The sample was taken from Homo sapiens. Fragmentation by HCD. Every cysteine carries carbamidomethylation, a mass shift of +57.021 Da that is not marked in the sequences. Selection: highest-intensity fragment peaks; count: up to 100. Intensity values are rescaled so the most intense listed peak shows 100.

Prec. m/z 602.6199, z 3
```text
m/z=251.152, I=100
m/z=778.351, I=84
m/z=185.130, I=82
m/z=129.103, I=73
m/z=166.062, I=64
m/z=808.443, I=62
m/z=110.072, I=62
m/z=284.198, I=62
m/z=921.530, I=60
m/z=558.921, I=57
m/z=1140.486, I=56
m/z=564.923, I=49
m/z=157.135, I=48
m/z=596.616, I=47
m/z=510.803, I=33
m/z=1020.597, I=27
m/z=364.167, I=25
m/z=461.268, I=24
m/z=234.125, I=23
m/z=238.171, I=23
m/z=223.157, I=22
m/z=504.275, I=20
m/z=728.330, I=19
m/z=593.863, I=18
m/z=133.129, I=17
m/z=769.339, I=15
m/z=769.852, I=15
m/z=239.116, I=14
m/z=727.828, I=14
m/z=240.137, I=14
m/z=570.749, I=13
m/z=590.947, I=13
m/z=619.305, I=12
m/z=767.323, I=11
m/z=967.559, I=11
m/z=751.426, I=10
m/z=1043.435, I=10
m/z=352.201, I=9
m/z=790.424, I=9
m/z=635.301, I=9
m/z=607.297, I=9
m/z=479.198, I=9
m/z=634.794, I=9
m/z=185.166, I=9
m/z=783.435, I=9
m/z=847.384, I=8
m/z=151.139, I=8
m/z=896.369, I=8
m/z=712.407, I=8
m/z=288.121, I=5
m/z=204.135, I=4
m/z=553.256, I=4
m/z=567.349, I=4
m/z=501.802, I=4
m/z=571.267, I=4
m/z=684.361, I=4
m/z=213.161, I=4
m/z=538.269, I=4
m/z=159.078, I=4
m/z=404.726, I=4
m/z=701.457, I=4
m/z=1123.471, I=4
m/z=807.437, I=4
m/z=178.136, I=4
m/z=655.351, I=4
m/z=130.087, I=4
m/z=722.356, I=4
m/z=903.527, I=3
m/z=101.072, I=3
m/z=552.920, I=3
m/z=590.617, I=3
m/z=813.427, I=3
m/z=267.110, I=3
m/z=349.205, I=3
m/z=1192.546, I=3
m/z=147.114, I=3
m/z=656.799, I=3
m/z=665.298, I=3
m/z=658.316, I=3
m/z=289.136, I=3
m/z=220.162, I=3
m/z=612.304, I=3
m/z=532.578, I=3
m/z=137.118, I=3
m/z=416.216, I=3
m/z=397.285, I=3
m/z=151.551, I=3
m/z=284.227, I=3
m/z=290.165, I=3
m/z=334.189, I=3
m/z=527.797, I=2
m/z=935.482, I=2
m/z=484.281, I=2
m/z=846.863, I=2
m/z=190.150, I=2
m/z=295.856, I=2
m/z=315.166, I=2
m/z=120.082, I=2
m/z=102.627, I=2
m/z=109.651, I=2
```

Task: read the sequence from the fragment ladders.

Taking the precursor at m/z 602.6199 with its charge of 3+, we get a neutral mass of 1804.838 Da.

y series read C-terminus first; origin at water plus a proton (19.018):
y1 147.114: +128.096 = K
y2 204.135: +57.021 = G
y3 364.167: +160.032 = C(+57.02)
y4 479.198: +115.031 = D
y5 607.297: +128.099 = K
y6 767.323: +160.026 = C(+57.02)
y7 896.369: +129.046 = E
y8 1043.435: +147.066 = F
y9 1140.486: +97.051 = P
From the last y ion up to MH+: 665.36 = a gap that this step does not resolve

b series from the N-terminal end, starting value H+ (1.007):
b2 251.152: +250.145 = possibly H + L/I
b3 352.201: +101.049 = T
b 538.269: +186.068 = possibly W, or A + D, or E + G

b 538.269 plus y 1140.486 differs from the neutral mass plus two protons by 128.10 = K

Partial sequence: [gap 250.145]T[gap 186.068]KPFECKDCGK.

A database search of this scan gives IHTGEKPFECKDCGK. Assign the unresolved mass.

- IH: calculated 250.143, observed 250.145
- GE: calculated 186.064, observed 186.068
Total: 1804.824 Da calculated, 1804.838 Da from the precursor.

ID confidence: almost certain
Matched peaks:
Imm-H: 110.072
Imm-F: 120.082
y1-H2O: 129.103
y1-NH3: 130.087
y1: 147.114
y2: 204.135
a2: 223.157
b2: 251.152
internal-TGE: 288.121
internal-GEK: 315.166
b3-H2O: 334.189
b3: 352.201
y3: 364.167
internal-TGEK: 416.216
y4: 479.198
b5: 538.269
y14(3+): 564.923
y9(2+): 570.749
precursor-H2O(3+): 596.616
y5: 607.297
y10(2+): 634.794
y10(2+)+i: 635.301
y12(2+): 727.828
y12(2+)+i: 728.330
y6: 767.323
y13-H2O(2+): 769.339
y13-NH3(2+): 769.852
y13(2+): 778.351
y7: 896.369
y8: 1043.435
y9-NH3: 1123.471
y9: 1140.486